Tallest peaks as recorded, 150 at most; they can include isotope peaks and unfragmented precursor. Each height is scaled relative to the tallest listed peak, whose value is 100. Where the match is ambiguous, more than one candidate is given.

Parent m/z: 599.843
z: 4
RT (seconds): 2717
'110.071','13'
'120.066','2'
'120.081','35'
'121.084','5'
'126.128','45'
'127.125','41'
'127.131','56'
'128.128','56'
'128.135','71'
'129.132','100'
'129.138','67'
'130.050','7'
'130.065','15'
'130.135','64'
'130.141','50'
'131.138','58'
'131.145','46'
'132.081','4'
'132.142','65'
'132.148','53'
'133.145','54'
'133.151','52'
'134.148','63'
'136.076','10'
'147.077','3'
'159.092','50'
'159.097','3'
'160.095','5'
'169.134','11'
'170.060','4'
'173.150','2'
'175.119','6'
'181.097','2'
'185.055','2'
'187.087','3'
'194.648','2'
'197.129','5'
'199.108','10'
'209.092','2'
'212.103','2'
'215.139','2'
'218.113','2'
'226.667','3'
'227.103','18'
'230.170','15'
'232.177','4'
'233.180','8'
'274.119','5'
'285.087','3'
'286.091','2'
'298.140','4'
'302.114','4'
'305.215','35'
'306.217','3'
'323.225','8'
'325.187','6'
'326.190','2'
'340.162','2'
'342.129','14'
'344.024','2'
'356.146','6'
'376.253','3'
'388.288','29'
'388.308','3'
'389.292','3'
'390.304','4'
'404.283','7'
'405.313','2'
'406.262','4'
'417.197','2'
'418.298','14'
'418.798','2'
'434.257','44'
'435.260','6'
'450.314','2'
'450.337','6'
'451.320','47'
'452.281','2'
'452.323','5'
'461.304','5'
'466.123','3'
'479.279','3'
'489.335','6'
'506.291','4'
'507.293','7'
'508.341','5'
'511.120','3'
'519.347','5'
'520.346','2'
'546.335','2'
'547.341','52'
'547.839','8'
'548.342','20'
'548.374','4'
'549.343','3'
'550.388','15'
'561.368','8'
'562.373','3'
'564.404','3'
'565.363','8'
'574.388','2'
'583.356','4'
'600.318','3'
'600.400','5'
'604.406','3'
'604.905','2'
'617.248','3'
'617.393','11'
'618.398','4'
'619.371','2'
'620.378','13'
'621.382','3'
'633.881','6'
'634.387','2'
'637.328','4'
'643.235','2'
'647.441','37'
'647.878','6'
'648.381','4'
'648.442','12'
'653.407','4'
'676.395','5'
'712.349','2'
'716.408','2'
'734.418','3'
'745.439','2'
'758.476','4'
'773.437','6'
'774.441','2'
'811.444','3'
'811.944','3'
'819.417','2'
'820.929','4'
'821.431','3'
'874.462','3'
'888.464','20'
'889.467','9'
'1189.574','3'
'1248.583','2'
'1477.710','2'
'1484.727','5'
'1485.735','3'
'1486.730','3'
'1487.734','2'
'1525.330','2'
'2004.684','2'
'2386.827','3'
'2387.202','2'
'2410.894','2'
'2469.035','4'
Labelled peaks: 126.128 -> reporter ion | 127.125 -> reporter ion | 127.131 -> reporter ion | 128.128 -> reporter ion | 128.135 -> reporter ion | 129.132 -> reporter ion | 129.138 -> reporter ion | 130.135 -> reporter ion | 130.141 -> reporter ion | 131.138 -> reporter ion | 131.145 -> reporter ion | 132.142 -> reporter ion | 132.148 -> reporter ion | 133.145 -> reporter ion | 133.151 -> reporter ion | 134.148 -> reporter ion | 159.092 -> imm W | 160.095 -> imm W isotope | 305.215 -> tag ion | 306.217 -> tag ion isotope | 325.187 -> int(QPV) | 326.190 -> int(QPV) isotope | 342.129 -> int(PED) | 406.262 -> a1 | 434.257 -> b1 | 435.260 -> b1 isotope | 451.320 -> y1 | 452.323 -> y1 isotope | 519.347 -> a2 | 520.346 -> a2 isotope | 547.341 -> b2 | 548.342 -> b2 isotope | 549.343 -> b2 2nd isotope | 550.388 -> y2 | 604.406 -> y5++ | 604.905 -> y5++ isotope | 643.235 -> int(PEDWD) | 647.441 -> y3 | 648.442 -> y3 isotope | 653.407 -> y6-NH3++ | 676.395 -> int(DK(tmtpro)Q) | 734.418 -> int(WDK(tmtpro)) | 745.439 -> a4 | 758.476 -> y4-NH3 | 773.437 -> b4 | 774.441 -> b4 isotope | 811.444 -> b8++ | 811.944 -> b8++ isotope | 888.464 -> b5 | 889.467 -> b5 isotope | 1189.574 -> b7
Possible identities:
1) (tmtpro)-ELPEDWDK(tmtpro)QPVK(tmtpro) - high
PTMs: a TMTpro tag on the N-terminus, a TMTpro tag on K8 and a TMTpro tag on K12
Molecular formula: C91[13C]21H177N19[15N]6O31
Monoisotopic mass: 2395.3569 Da
Backbone bonds with an ion: 9 of 11
From protein: Protein disulfide-isomerase (P4HB, P07237)
Taxon: Homo sapiens
Precursor neutral mass: 2395.343 Da
Termini: one end was not made by the enzyme

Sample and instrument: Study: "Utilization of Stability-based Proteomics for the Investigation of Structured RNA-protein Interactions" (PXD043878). The sample was taken from Homo sapiens. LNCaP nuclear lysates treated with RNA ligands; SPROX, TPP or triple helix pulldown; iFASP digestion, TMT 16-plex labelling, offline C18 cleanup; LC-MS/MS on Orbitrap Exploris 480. Protein cleavage by trypsin. Setup: Orbitrap Exploris 480, HCD.